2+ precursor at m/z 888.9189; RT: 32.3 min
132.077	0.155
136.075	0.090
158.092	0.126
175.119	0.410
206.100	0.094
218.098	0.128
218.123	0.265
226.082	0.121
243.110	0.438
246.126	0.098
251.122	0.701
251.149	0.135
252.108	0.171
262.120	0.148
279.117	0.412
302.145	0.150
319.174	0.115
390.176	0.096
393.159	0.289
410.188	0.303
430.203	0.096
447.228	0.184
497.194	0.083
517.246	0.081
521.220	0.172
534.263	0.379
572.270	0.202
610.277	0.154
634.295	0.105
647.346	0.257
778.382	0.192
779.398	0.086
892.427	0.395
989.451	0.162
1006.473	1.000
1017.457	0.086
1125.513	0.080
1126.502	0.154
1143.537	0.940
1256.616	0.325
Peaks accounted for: 175.12 [y1 +R]; 319.17 [y3 +GS]; 447.23 [y5 +GA]; 534.26 [y6 +S]; 647.35 [y7 +L]; 778.38 [y8 +M]; 892.43 [y9 +N]; 1006.47 [y10 +N]; 1143.54 [y11 +H]; 572.27 [y11 2+]; 1256.62 [y12 +L]; 279.12 [b2 +MF]; 393.16 [b3 +N]; 521.22 [b4 +Q]; 634.30 [b5 +L]; 158.09 [y1-NH3]; 302.15 [y3-NH3]; 430.20 [y5-NH3]; 989.45 [y10-NH3]; 1125.51 [y11-H2O]; 1126.50 [y11-NH3]; 251.12 [a2]; 243.11 [internal NQ]; 251.15 [internal LH]; 252.11 [internal HN]; 262.12 [internal FN]; 390.18 [internal FNQ]; 497.19 [internal HNNM]
Peptide matches:
#1 MFNQLHNNMLSGAGSR (prob. 0.99)
Mods: none | Mass error: +2.1 ppm | Cleavages seen: 12 of 15 | Protein: Stimulator of interferon genes protein (Sting1, Q3TBT3) | Residues: 180-195

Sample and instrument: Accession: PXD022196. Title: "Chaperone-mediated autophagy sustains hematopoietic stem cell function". The sample derives from Mus musculus. Recorded for this sample: material: LSK cells (Lin- Sca-1+ c-Kit+ hematopoietic stem and progenitor cells); method: GeLC-MS/MS, Q Exactive HF, positive ion mode; fraction: gel band 04. Enzyme used for proteolysis: trypsin.